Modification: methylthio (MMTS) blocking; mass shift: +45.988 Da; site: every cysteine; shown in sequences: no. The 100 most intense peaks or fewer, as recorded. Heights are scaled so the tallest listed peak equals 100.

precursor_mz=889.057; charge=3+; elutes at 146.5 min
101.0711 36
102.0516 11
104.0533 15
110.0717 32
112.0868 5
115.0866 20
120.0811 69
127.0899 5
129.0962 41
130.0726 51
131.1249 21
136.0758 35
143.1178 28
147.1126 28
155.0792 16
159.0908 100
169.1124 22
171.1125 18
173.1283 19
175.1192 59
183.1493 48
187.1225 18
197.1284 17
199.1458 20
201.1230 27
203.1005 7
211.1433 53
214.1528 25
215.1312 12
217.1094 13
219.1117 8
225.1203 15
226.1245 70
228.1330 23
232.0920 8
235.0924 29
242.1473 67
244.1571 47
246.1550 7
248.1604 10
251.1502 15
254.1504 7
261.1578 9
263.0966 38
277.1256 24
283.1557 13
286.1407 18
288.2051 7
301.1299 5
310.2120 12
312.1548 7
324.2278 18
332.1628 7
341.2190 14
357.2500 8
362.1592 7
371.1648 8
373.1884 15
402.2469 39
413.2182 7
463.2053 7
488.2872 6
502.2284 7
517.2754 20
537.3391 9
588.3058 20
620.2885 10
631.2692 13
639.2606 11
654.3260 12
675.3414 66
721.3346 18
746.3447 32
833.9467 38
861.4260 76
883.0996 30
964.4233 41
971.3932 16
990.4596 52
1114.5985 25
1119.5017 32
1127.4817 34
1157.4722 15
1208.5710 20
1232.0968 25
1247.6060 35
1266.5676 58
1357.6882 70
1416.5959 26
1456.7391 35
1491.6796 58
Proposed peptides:
#1 ANQGPGMSMNWPQFEEWSADLNR | 0.99
PTMs: none
Measured neutral mass: 2664.149 Da
Identified fragments:
101.0711	immonium Q
104.0533	immonium M
112.0868	immonium R-NH3
120.0811	immonium F
159.0908	immonium W
175.1192	y1
286.1407	y5-NH3^2
371.1648	b4
373.1884	internal-PQF
402.2469	y3
502.2284	internal-PQFE
517.2754	y4
588.3058	y5
631.2692	internal-PQFEE
639.2606	b7-NH3
675.3414	y6
746.3447	y12^2
861.4260	y7
990.4596	y8
1119.5017	y9
1266.5676	y10
1491.6796	y12

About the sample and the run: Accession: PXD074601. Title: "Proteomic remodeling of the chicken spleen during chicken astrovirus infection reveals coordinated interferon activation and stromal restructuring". The analysed material came from Gallus gallus. The sample: strain: specific-pathogen-free White Leghorn; material: spleen; time: 4 days post-infection. Proteins were subjected to digestion with trypsin. Acquisition was done on Q Exactive.